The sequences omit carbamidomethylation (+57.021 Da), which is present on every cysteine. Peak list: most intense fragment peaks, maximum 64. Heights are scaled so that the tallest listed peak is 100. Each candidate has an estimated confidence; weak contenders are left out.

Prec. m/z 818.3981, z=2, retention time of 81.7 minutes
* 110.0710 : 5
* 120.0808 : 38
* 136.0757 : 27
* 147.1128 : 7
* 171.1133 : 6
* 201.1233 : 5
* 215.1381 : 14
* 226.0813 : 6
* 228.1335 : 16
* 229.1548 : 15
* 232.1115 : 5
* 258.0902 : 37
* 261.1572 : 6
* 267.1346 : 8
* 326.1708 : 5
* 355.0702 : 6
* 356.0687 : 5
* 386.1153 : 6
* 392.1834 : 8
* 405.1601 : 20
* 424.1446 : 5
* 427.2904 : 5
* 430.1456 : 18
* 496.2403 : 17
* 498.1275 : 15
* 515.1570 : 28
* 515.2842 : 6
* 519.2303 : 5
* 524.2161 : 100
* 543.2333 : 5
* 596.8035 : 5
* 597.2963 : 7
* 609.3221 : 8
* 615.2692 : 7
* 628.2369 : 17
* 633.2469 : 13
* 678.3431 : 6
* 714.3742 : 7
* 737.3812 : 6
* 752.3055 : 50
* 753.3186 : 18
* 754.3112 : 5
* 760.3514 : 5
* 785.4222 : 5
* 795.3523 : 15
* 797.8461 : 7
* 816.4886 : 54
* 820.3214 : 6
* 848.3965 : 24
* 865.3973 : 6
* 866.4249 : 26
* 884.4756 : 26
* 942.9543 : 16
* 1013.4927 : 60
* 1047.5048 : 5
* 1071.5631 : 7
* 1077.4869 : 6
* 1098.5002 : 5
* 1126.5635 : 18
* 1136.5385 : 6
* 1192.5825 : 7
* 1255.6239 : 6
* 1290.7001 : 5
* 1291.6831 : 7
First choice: AVSTGVQAGIPMPCFT (confidence 90%)
PTMs: only the fixed ones
Formula: C71H114N18O22S2
Calculated mass: 1634.7796 Da
Precursor error: +1.2 ppm
Bonds covered: 7 of 15
Precursor neutral mass: 1634.782 Da
Residues whose order the peaks leave open: A1-V2, S3-V6, Q7-A8, P11-M12, P13-C14, F15-T16
Explained peaks: 120.0808 imm F; 171.1133 b2; 267.1346 y2; 405.1601 PCF internal; 515.2842 b6; 524.2161 y4; 714.3742 b8; 752.3055 y6; 865.3973 y7; 884.4756 b10; 1192.5825 b13-NH3

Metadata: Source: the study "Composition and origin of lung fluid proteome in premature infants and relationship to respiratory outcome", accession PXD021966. The analysed material came from Homo sapiens. Conditions of this sample: material: tracheal aspirate; clinical group: intubated premature infant with lung injury. The protease used was trypsin. Measured on Q Exactive (HCD).